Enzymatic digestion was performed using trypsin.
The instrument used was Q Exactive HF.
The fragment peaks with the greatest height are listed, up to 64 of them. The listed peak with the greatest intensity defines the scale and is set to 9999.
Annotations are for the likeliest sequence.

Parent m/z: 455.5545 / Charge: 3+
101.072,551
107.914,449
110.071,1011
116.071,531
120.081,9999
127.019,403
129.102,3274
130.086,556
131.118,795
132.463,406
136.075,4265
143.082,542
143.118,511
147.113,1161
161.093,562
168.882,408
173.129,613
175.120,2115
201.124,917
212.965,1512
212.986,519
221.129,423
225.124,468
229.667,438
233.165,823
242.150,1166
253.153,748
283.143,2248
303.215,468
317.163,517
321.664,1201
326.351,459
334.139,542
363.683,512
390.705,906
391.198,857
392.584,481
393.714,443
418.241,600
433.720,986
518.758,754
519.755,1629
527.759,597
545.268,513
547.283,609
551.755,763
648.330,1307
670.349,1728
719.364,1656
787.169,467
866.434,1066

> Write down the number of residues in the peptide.
The peptide has 11 residues.

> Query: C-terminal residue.
Lysine, K.

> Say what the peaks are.
120.081 -> Imm-F | 129.102 -> y1-H2O | 130.086 -> y1-NH3 | 136.075 -> Imm-Y | 147.113 -> y1 | 283.143 -> a2 | 303.215 -> y2 | 418.241 -> y3 | 433.720 -> y7++ | 518.758 -> y9-H2O++ | 527.759 -> y9++ | 547.283 -> y4 | 648.330 -> y5 | 719.364 -> y6 | 866.434 -> y7

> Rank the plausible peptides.
FYSTFATEDRK [very high, 99%]

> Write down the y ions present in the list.
y1, y2, y3, y4, y5, y6, y7 and y9.